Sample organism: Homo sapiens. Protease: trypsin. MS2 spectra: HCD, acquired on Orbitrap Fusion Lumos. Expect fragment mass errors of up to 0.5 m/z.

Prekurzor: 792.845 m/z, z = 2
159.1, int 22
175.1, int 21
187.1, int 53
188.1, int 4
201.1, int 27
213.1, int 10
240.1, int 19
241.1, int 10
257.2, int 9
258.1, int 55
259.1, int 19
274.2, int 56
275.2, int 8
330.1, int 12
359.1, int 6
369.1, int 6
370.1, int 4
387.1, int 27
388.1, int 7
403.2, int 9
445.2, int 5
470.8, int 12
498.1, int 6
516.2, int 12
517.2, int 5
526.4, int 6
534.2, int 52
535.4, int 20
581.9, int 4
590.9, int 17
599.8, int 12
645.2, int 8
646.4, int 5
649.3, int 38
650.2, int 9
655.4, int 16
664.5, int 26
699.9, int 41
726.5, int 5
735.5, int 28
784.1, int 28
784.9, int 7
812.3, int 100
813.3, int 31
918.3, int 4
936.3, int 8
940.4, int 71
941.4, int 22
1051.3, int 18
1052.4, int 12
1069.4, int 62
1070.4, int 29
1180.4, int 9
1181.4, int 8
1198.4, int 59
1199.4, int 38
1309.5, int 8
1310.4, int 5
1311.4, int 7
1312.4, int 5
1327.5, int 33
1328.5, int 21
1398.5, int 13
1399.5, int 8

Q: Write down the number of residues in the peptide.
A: The peptide has 13 residues.

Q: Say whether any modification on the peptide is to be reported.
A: Nope.

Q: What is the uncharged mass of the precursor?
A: 1583.675 Da, i.e. (m/z − 1.00728) × 2.

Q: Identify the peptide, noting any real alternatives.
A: DAAEEEKYDMEVR
Probability correct: 99%
Not ruled out: none close

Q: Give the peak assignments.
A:
mz,ion
812.3,y6
940.4,y7
1069.4,y8
1198.4,y9
274.2,y2
258.1,b3
187.1,b2
534.2,y4
699.9,y11++
1199.4,y9 iso1
649.3,y5
1327.5,y10
813.3,y6 iso1
1070.4,y8 iso1
735.5,y12++
784.1,prec-H2O++
387.1,b4
664.5,y10++
159.1,a2
941.4,y7 iso1
1328.5,y10 iso1
175.1,y1
240.1,b3-H2O
1051.3,b9
590.9,y9-H2O++
655.4,y10-H2O++
1398.5,y11
599.8,y9++
516.2,b5
470.8,y7++
1052.4,b9 iso1
403.2,y3
650.2,y5 iso1
257.2,y2-NH3
1180.4,y9-H2O
936.3,b8
1309.5,y10-H2O
645.2,b6
1399.5,y11 iso1
1311.4,b11
388.1,b4 iso1
369.1,b4-H2O
498.1,b5-H2O
359.1,a4
1310.4,y10-H2O iso1
1312.4,b11 iso1
726.5,y12-H2O++
918.3,b8-H2O